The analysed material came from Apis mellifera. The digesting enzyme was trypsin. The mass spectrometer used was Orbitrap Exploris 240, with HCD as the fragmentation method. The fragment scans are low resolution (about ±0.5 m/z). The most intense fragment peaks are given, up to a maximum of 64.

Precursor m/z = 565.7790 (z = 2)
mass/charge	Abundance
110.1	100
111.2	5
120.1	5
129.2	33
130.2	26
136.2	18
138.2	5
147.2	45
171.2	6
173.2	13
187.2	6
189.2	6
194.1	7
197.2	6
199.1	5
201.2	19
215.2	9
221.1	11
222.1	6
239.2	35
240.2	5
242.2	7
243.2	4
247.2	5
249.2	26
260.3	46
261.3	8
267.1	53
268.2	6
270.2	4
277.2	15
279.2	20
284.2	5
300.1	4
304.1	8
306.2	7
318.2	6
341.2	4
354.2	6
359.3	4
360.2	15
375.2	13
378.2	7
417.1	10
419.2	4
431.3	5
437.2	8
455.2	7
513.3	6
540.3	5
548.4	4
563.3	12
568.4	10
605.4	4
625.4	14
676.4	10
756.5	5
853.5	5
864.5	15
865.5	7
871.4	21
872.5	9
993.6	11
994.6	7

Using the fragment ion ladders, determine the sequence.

In neutral form, the 2+ precursor at m/z 565.7790 has a mass of 1129.543 Da.

The y ladder begins at 19.018 (water plus a proton) and is read from the C-terminus:
y1 147.2: +128.2 = K/Q
y2 260.3: +113.1 = L/I
y3 375.2: +114.9 = D
y5 563.3: +188.1 = a gap that may be G + M, or S + T (this step gives no order)
y6 676.4: +113.1 = L/I
y8 864.5: +188.1 = a gap that may be G + M, or S + T (this step gives no order)
y9 993.6: +129.1 = E
Beyond the last y ion, up to the whole peptide (MH+): 137.0 = H

b ions read from the N-terminal end; the starting point is a proton (1.007):
b2 267.1: +266.1 = a gap that may be C + Y, or E + H (this step gives no order)
b3 354.2: +87.1 = S
b4 455.2: +101.0 = T
b5 568.4: +113.2 = L/I
b6 625.4: +57.0 = G
b7 756.5: +131.1 = M
b8 871.4: +114.9 = D
Subtract the last b ion from the whole peptide (MH+, less water): 241.1 = a gap that may be K/Q + L/I (this step gives no order)

The match is the peptide HESTLGMDLK. Its calculated mass is 1129.544 Da. Telling L from I or K from Q takes more than these masses.

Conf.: firm, 99%
Assigned peaks: 129.2 (y1-H2O); 147.2 (y1); 239.2 (a2); 242.2 (y2-H2O); 249.2 (b2-H2O); 260.3 (y2); 267.1 (b2); 354.2 (b3); 375.2 (y3); 437.2 (b4-H2O); 455.2 (b4); 540.3 (a5); 563.3 (y5); 568.4 (b5); 625.4 (b6); 676.4 (y6); 756.5 (b7); 853.5 (b8-H2O); 864.5 (y8); 865.5 (y8 isotope); 871.4 (b8); 872.5 (b8 isotope); 993.6 (y9); 994.6 (y9 isotope)